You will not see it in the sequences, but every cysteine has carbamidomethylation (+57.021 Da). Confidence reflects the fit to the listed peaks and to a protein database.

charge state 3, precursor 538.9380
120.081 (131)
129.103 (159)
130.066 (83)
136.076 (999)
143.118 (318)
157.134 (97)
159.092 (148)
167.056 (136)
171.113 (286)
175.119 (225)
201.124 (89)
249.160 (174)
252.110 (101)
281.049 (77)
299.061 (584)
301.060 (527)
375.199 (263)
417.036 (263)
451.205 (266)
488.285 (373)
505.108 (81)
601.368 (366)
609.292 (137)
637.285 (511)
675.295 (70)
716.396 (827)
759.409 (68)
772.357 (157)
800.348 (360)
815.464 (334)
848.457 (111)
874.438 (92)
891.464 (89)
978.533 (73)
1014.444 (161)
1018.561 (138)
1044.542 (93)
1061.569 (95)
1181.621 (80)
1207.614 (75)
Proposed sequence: HNAGAWYVDLLAER, 99%
Modifications: none
Formula: C73H107N21O21
Mass error: -1.8 ppm
Intensity explained: 58%
Bond coverage: 9 of 13
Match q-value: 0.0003
Protein's organism: Enterobacter cloacae
Neutral mass: 1613.792 Da
Order taken from the database: H1-N2, A3-A5, A12-E13
Annotation: 175.119 y(1)+ | 375.199 y(3)+ | 488.285 y(4)+ | 601.368 y(5)+ | 716.396 y(6)+ | 815.464 y(7)+ | 978.533 y(8)+ | 252.110 b(2)+ | 451.205 b(5)+ | 637.285 b(6)+ | 800.348 b(7)+ | 1014.444 b(9)+ | 609.292 a(6)+ | 772.357 a(7)+ | 136.076 Imm-Y | 159.092 Imm-W

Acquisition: Sample organism: Enterobacter cloacae. Recorded for this sample: strain: ATCC 23355; material: cell lysate; extract: streptavidin enrichment of click-labelled proteins. Digest: trypsin. MS instrument: Q Exactive Plus. Charge deconvolution was applied to those fragments whose charge was readable.